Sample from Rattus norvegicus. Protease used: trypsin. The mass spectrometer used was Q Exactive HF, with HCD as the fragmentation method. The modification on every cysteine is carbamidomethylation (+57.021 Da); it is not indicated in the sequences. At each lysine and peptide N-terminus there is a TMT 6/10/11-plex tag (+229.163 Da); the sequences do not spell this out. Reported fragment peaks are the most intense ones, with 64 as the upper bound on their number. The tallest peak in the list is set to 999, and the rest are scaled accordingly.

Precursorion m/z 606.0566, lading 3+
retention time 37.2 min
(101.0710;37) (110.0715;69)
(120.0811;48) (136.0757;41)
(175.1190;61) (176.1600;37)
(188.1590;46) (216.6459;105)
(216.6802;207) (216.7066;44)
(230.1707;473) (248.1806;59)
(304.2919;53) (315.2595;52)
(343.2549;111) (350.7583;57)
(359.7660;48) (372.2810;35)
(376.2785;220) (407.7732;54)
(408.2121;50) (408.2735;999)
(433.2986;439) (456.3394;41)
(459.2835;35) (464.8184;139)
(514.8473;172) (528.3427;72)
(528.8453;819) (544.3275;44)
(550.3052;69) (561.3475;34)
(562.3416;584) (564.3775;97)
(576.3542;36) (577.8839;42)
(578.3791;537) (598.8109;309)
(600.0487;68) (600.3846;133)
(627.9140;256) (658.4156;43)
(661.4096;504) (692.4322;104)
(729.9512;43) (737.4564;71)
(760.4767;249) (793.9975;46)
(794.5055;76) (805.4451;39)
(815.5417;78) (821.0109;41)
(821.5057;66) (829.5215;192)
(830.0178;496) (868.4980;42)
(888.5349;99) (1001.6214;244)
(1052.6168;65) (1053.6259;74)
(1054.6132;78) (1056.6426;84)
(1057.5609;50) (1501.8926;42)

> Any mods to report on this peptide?
No.

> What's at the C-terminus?
K, that is, lysine.

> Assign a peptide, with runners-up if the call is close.
LKDIQVVEGK, probability 99%

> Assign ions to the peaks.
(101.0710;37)[immonium Q] (110.0715;69)[unassigned]
(120.0811;48)[unassigned] (136.0757;41)[unassigned]
(175.1190;61)[unassigned] (176.1600;37)[unassigned]
(188.1590;46)[unassigned] (216.6459;105)[unassigned]
(216.6802;207)[unassigned] (216.7066;44)[unassigned]
(230.1707;473)[intact tag] (248.1806;59)[unassigned]
(304.2919;53)[unassigned] (315.2595;52)[a1]
(343.2549;111)[b1] (350.7583;57)[b2^2]
(359.7660;48)[unassigned] (372.2810;35)[unassigned]
(376.2785;220)[y1] (407.7732;54)[unassigned]
(408.2121;50)[unassigned] (408.2735;999)[b3^2]
(433.2986;439)[y2] (456.3394;41)[unassigned]
(459.2835;35)[unassigned] (464.8184;139)[b4^2]
(514.8473;172)[unassigned] (528.3427;72)[unassigned]
(528.8453;819)[b5^2] (544.3275;44)[y3-H2O]
(550.3052;69)[unassigned] (561.3475;34)[unassigned]
(562.3416;584)[y3] (564.3775;97)[unassigned]
(576.3542;36)[unassigned] (577.8839;42)[unassigned]
(578.3791;537)[b6^2] (598.8109;309)[unassigned]
(600.0487;68)[precursor-H2O^3] (600.3846;133)[precursor-NH3^3]
(627.9140;256)[b7^2] (658.4156;43)[unassigned]
(661.4096;504)[y4] (692.4322;104)[b8^2]
(729.9512;43)[unassigned] (737.4564;71)[y9^2]
(760.4767;249)[y5] (793.9975;46)[unassigned]
(794.5055;76)[unassigned] (805.4451;39)[unassigned]
(815.5417;78)[b3] (821.0109;41)[unassigned]
(821.5057;66)[unassigned] (829.5215;192)[unassigned]
(830.0178;496)[unassigned] (868.4980;42)[unassigned]
(888.5349;99)[y6] (1001.6214;244)[y7]
(1052.6168;65)[unassigned] (1053.6259;74)[unassigned]
(1054.6132;78)[unassigned] (1056.6426;84)[unassigned]
(1057.5609;50)[unassigned] (1501.8926;42)[unassigned]

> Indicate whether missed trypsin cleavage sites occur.
Yes, 1: after K2.

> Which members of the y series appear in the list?
y1, y2, y3, y4, y5, y6, y7 and y9.

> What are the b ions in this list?
b1, b2, b3, b4, b5, b6, b7 and b8.

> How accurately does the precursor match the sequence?
That is an error of +2.3 ppm, since the calculated m/z is 606.0552.